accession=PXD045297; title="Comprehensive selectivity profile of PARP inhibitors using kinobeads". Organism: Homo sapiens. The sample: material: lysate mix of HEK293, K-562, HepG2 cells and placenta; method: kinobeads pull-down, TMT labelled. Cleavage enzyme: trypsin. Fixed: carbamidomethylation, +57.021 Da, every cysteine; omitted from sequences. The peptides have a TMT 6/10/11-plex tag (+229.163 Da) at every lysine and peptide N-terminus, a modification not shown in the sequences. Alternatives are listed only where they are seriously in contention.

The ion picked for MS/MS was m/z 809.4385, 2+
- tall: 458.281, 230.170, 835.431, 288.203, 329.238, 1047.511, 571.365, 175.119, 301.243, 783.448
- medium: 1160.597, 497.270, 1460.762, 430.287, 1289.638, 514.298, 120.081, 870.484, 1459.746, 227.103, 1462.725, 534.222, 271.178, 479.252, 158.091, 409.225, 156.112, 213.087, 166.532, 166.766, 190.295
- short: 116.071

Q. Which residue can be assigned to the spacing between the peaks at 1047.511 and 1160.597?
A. The interval measures 113.086 and matches leucine or isoleucine (L/I), residue mass 113.084.

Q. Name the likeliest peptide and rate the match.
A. VELPDSFSPELR
ID confidence: 99%

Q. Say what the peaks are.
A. Imm-F (120.081) | y1-NH3 (158.091) | y1 (175.119) | int(PD) (213.087) | int(PE) (227.103) | tag ion (230.170) | y2-NH3 (271.178) | y2 (288.203) | a1 (301.243) | b1 (329.238) | a2 (430.287) | b2 (458.281) | y4-NH3 (497.270) | y4 (514.298) | int(PDSFS) (534.222) | b3 (571.365) | b5 (783.448) | y7 (835.431) | b6 (870.484) | y9 (1047.511) | y10 (1160.597) | y11 (1289.638)